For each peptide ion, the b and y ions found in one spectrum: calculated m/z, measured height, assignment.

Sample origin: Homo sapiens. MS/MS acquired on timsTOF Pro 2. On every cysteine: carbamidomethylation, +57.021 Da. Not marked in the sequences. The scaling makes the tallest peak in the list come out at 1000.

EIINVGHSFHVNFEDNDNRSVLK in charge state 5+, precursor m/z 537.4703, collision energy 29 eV
358.72; 561 y6(2+)
416.24; 302 y7(2+)
446.30; 216 y4
470.26; 629 b4
473.26; 466 y8(2+)
530.77; 629 y9(2+)
595.29; 681 y10(2+)
602.40; 336 y5
626.35; 431 b6
674.34; 241 b12(2+)
716.44; 535 y6
725.85; 776 y12(2+)
775.38; 621 y13(2+)
831.47; 354 y7
843.91; 491 y14(2+)
917.45; 362 y15(2+)
945.51; 474 y8
960.96; 543 y16(2+)
1029.49; 345 y17(2+)
1058.00; 1000 y18(2+)
1060.54; 612 y9
1189.58; 371 y10
1450.69; 440 y12

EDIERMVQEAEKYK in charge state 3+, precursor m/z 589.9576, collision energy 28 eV
438.27; 456 y3
567.31; 1000 y4
638.35; 605 y5
641.33; 790 y10(2+)
705.86; 658 y11(2+)
762.40; 667 y12(2+)
767.39; 465 y6
774.35; 254 b6
811.38; 272 b13(2+)
819.91; 579 y13(2+)
873.41; 456 b7
895.45; 290 y7
1201.55; 518 b10

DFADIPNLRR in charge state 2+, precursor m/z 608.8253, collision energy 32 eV
263.10; 931 b2
334.14; 539 b3
444.30; 569 y3
449.17; 804 b4
558.35; 373 y4
562.25; 343 b5
655.40; 1000 y5
768.48; 225 y6
773.35; 422 b7
883.51; 490 y7
954.55; 520 y8
1042.53; 755 b9

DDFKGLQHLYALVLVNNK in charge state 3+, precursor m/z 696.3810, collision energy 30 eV
471.23; 369 b8(2+)
527.77; 721 b9(2+)
563.25; 229 b5
573.85; 606 y10(2+)
587.35; 533 y5
609.30; 517 b10(2+)
644.82; 1000 b11(2+)
676.33; 590 b6
686.42; 508 y6
701.36; 565 b12(2+)
706.41; 639 y12(2+)
750.90; 312 b13(2+)
791.46; 410 y14(2+)
804.39; 336 b7
870.54; 475 y8
941.45; 262 b8
1033.60; 533 y9
1054.53; 385 b9

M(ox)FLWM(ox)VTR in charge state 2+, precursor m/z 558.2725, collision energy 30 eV
295.11; 271 b2
375.24; 305 y3
408.20; 682 b3
522.27; 602 y4
594.27; 208 b4
708.35; 551 y5
741.31; 216 b5
821.43; 1000 y6
840.38; 254 b6
968.50; 229 y7

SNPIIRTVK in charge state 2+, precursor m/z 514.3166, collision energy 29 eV
299.14; 175 b3
347.23; 138 y3
412.22; 160 b4
503.33; 271 y4
525.30; 65 b5
616.41; 289 y5
681.40; 40 b6
729.50; 437 y6
826.55; 1000 y7
881.52; 206 b8

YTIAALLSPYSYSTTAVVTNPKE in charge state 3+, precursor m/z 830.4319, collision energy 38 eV
373.21; 234 y3
378.20; 292 b3
479.76; 448 y9(2+)
487.25; 1000 y4
520.28; 662 b5
530.29; 78 y10(2+)
588.30; 357 y5
633.36; 253 b6
687.37; 584 y6
746.44; 195 b7
786.44; 513 y7
828.91; 182 y15(2+)
833.48; 188 b8
857.47; 338 y8
872.43; 312 y16(2+)
958.52; 65 y9
985.51; 500 y18(2+)
1056.55; 266 y20(2+)
1059.57; 234 y10
1180.62; 305 b11
1309.66; 266 y12

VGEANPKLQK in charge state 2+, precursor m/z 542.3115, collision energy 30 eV
357.18; 826 b4
388.26; 641 y3
471.22; 804 b5
516.35; 761 y4
613.40; 1000 y5
696.37; 359 b7
727.45; 261 y6
798.48; 467 y7
809.45; 511 b8
927.53; 739 y8
937.51; 543 b9
984.55; 109 y9

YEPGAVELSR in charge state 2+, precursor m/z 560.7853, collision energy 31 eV
375.24; 151 y3
504.28; 1000 y4
603.35; 69 y5
674.38; 396 y6
731.40; 409 y7
828.46; 906 y8

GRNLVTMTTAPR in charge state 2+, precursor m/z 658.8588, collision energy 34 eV
343.21; 677 y3
441.26; 792 b4
444.26; 740 y4
641.37; 1000 b6
676.34; 1000 y6
772.41; 531 b7
777.39; 688 y7
873.46; 583 b8
876.46; 979 y8
974.51; 531 b9
989.54; 385 y9
1045.55; 792 b10
1103.59; 542 y10
1142.60; 479 b11

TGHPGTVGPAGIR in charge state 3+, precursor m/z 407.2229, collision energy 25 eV
296.14; 1000 b3
345.22; 915 y3
416.26; 576 y4
513.31; 877 y5
551.26; 528 b6
570.34; 528 y6